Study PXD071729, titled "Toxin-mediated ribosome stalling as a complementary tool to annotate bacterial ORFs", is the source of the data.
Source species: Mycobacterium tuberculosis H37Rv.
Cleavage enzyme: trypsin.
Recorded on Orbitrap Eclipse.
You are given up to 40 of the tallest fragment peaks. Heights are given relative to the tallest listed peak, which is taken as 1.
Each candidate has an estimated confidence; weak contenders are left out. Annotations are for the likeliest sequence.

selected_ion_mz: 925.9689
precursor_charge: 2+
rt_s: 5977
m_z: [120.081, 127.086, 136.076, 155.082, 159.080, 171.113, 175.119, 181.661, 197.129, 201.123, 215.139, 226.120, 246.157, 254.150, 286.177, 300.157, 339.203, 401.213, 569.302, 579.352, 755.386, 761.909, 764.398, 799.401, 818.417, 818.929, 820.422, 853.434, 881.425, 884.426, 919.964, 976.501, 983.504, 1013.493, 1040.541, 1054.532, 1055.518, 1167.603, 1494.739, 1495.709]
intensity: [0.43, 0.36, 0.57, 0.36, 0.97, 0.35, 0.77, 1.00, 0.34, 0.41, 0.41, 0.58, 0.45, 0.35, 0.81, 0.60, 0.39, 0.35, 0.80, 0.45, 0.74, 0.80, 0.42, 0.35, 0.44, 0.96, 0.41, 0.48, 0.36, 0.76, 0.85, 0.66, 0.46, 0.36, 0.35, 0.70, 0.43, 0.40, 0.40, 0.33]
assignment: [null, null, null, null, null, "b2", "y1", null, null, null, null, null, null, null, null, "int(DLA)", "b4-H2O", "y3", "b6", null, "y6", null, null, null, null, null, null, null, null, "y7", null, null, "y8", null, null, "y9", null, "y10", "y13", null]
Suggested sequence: GIVSPDDLAVEWPAPER 99%
Mods: none; Precursor mass error: +1.2 ppm; Bond coverage: 10 of 16; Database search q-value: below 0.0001; Protein match: Esterase LipC (lipC, P96402); Order not fixed by the main ion series: G1-I2, V3-S4, P5-D6, W12-A14, P15-E16